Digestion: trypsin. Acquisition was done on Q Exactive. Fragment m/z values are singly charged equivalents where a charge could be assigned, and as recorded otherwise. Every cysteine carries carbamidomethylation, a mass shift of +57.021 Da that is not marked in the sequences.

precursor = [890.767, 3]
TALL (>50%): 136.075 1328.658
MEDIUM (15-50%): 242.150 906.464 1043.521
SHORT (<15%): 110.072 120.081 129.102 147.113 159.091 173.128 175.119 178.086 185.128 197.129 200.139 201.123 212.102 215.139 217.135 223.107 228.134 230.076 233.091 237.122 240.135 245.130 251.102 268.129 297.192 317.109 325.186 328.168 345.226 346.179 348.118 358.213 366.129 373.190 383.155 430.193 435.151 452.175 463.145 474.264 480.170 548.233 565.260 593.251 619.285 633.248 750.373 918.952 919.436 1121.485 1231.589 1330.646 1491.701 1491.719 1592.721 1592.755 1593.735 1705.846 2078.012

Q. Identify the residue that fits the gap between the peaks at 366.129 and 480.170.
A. Peak-to-peak difference 114.041; matches asparagine (N), residue mass 114.043.

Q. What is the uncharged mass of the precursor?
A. (m/z − 1.00728) × 3 = 2669.279 Da.

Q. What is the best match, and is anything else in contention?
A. YSDNLGALMITYPSTHGVFEEGIR
Assignment confidence: very strong, 99%

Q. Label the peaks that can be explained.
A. 175.119 = y(1); 345.226 = y(3); 474.264 = y(4); 750.373 = y(6); 906.464 = y(8); 1043.521 = y(9); 1231.589 = y(11); 1328.658 = y(12); 1491.719 = y(13); 1592.755 = y(14); 1705.846 = y(15); 918.952 = y(16)^2; 2078.012 = y(19); 251.102 = b(2); 366.129 = b(3); 480.170 = b(4); 593.251 = b(5); 233.091 = b(2)-H2O; 348.118 = b(3)-H2O; 463.145 = b(4)-NH3; 633.248 = b(6)-NH3; 223.107 = a(2); 452.175 = a(4); 565.260 = a(5); 185.128 = internal AL; 197.129 = internal IT-H2O; 200.139 = internal NL-CO; 215.139 = internal IT; 217.135 = internal LM-CO; 228.134 = internal NL; 230.076 = internal DN; 242.150 = internal LGA; 245.130 = internal LM; 317.109 = internal SDN; 328.168 = internal MIT-H2O; 346.179 = internal MIT; 358.213 = internal LMI; 373.190 = internal GALM; 430.193 = internal SDNL; 110.072 = imm. H; 120.081 = imm. F; 136.075 = imm. Y

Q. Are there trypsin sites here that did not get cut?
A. None were missed.

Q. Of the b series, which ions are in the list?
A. b2, b3, b4 and b5.

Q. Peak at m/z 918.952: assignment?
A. That peak, m/z 918.952, is y(16)^2: the last 16 residues (MITYPSTHGVFEEGIR), charge 2+.

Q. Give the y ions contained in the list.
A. y1, y3, y4, y6, y8, y9, y11, y12, y13, y14, y15, y16 and y19.